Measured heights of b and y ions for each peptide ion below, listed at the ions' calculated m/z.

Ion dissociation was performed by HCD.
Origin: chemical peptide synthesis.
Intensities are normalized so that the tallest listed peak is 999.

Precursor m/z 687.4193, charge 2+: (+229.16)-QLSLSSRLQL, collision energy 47
132.102 70 y1
260.160 110 y2
358.229 999 b1
373.245 20 y3
471.313 410 b2
501.301 120 b7²⁺
529.346 80 y4
558.345 819 b3
616.378 90 y5
621.872 20 b9²⁺
671.429 330 b4
703.410 110 y6
758.461 210 b5
816.494 70 y7
845.493 110 b6
903.526 230 y8
1016.610 100 y9

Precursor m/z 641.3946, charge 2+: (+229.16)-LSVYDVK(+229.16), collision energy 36
343.254 450 b1
376.276 370 y1
430.286 340 b2
475.344 999 y2
529.355 280 b3
590.371 230 y3
692.418 160 b4
753.434 310 y4
807.445 789 b5
852.503 130 y5
906.513 170 b6
939.535 460 y6

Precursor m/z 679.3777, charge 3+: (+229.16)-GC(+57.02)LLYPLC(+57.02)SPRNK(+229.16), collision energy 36
287.192 80 b1
372.240 90 y4²⁺
376.276 420 y1
415.756 50 y5²⁺
447.222 170 b2
490.319 100 y2
560.306 340 b3
600.840 260 y8²⁺
673.390 789 b4
682.371 230 y9²⁺
738.913 80 y10²⁺
743.473 80 y4
795.455 130 y11²⁺
830.505 80 y5
830.929 60 b12²⁺
836.454 669 b5
875.471 90 y12²⁺
933.507 60 b6
990.535 80 y6
1046.591 110 b7
1103.619 220 y7
1200.672 999 y8
1206.621 50 b8
1363.735 140 y9

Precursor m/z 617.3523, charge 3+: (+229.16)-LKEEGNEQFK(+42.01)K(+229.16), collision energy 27
273.694 120 y2²⁺
347.228 250 y3²⁺
376.276 999 y1
411.258 140 y4²⁺
450.753 70 b6²⁺
471.349 110 b2
475.779 40 y5²⁺
515.274 250 b7²⁺
532.801 50 y6²⁺
546.381 799 y2
561.311 20 y7²⁺
579.304 230 b8²⁺
600.392 70 b3
652.838 60 b9²⁺
693.450 669 y3
729.434 110 b4
786.456 90 b5
821.508 170 y4
900.499 110 b6
950.551 40 y5
1029.541 110 b7
1157.600 40 b8
1304.668 20 b9